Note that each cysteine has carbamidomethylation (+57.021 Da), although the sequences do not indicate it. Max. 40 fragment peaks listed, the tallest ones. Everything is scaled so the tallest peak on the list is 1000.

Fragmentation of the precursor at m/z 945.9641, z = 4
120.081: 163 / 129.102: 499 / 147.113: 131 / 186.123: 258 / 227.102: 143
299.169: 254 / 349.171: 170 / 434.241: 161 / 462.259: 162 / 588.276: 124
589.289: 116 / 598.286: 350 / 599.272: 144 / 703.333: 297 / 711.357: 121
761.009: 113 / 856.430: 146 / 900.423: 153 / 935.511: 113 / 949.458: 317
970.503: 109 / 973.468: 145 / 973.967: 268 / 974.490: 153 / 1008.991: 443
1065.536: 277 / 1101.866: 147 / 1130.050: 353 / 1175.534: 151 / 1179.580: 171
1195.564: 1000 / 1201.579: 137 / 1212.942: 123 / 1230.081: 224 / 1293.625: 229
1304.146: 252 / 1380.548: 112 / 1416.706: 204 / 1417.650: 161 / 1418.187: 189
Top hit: LANYMNKNPEFTVEIAGHASNVGKPEYNMVLSDK
Estimated confidence: 90%
Alternative assignments: none found
Formula: C166H258N44O53S2
Share of listed intensity explained: 71%
Bonds covered: 12 of 33
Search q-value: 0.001
Measured neutral mass: 3779.827 Da
Ion assignments: 147.11 y(1)+ +K; 349.17 y(3)+ +SD; 462.26 y(4)+ +L; 1195.56 y(10)+; 598.29 y(10)++; 973.47 y(18)++; 1008.99 y(19)++ +A; 1065.54 y(20)++ +I; 1130.05 y(21)++ +E; 1179.58 y(22)++ +V; 1416.71 y(26)++; 299.17 b(3)+ +LAN; 949.46 b(8)+; 1175.53 b(10)+ +PE; 588.28 b(10)++; 1293.63 b(24)++; 129.10 y(1)-H2O+; 589.29 y(10)-H2O++; 703.33 b(12)-H2O++; 186.12 int GK; 227.10 int PE; 120.08 imm. F; 973.97 y(18)++ 13C

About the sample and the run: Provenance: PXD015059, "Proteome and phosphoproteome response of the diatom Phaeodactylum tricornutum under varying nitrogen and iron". Conditions of this sample: organism: Phaeodactylum tricornutum; material: cells. The proteins were cleaved with trypsin. The instrument in this experiment was LTQ Orbitrap Velos.